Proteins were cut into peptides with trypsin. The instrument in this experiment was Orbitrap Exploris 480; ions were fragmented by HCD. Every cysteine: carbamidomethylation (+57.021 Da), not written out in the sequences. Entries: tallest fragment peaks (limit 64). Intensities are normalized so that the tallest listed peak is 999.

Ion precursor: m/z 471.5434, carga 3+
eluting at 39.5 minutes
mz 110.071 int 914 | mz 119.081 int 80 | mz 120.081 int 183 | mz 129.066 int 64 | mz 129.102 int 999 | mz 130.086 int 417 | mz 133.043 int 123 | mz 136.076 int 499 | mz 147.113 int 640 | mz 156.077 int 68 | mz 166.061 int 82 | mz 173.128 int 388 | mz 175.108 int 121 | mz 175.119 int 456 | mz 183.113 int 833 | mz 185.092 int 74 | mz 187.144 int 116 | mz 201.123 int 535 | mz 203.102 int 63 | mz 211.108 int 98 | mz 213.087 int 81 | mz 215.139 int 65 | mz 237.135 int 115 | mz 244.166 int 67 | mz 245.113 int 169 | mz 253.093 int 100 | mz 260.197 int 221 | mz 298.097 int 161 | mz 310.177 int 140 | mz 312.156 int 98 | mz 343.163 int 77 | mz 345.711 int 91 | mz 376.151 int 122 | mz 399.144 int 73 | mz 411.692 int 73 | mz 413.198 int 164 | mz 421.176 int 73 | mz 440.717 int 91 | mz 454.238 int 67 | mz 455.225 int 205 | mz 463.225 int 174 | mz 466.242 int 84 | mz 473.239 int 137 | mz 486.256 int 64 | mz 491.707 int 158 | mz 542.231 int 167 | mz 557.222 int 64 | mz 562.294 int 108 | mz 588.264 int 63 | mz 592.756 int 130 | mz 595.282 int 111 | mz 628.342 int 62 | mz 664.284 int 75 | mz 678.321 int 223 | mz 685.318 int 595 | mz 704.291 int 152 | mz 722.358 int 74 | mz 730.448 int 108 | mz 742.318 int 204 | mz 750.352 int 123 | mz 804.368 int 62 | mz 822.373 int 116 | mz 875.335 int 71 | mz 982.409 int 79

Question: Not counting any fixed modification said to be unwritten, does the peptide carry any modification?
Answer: Nope.

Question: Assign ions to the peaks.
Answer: 147.11 -> y1, 310.18 -> y2, 473.24 -> y3, 588.26 -> y4, 685.32 -> y5, 343.16 -> y5++, 822.37 -> y6, 411.69 -> y6++, 982.41 -> y7, 491.71 -> y7++, 542.23 -> y8++, 592.76 -> y9++, 129.10 -> y1-H2O, 130.09 -> y1-NH3, 455.23 -> y3-H2O, 804.37 -> y6-H2O, 211.11 -> b2-H2O, 312.16 -> b3-H2O, 413.20 -> b4-H2O, 201.12 -> a2, 175.11 -> int(TT-CO), 185.09 -> int(PD-CO), 203.10 -> int(TT), 213.09 -> int(PD), 298.10 -> int(CH), 376.15 -> int(PDY), 399.14 -> int(TCH), 110.07 -> immonium H, 133.04 -> immonium C(cam), 136.08 -> immonium Y

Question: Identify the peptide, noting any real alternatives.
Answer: EVTTCHPDYYK (99%)